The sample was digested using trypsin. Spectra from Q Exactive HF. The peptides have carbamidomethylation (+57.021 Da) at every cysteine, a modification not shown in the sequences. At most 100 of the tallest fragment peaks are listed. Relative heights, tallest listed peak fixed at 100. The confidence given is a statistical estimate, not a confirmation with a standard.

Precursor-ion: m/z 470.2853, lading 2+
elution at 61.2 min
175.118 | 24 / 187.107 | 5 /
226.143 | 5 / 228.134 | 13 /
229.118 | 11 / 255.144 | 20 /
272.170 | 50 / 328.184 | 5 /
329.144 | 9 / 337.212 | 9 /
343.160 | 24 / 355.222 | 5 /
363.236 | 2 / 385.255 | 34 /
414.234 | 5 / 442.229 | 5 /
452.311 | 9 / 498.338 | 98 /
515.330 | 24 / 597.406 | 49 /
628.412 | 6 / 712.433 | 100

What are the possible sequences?
GGIDVLIPR (prob. 0.99)

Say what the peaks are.
- y1, 175.12
- y2, 272.17
- y3, 385.26
- y4, 498.34
- y5, 597.41
- y6, 712.43
- b3, 228.13
- b4, 343.16
- b5, 442.23
- y2-17, 255.14
- a5, 414.23
- internal ID, 229.12
- internal IDV, 328.18

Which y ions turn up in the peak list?
y1, y2, y3, y4, y5 and y6.

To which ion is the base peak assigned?
The signal at m/z 712.433 corresponds to y6, namely the last 6 residues (DVLIPR), charge 1+.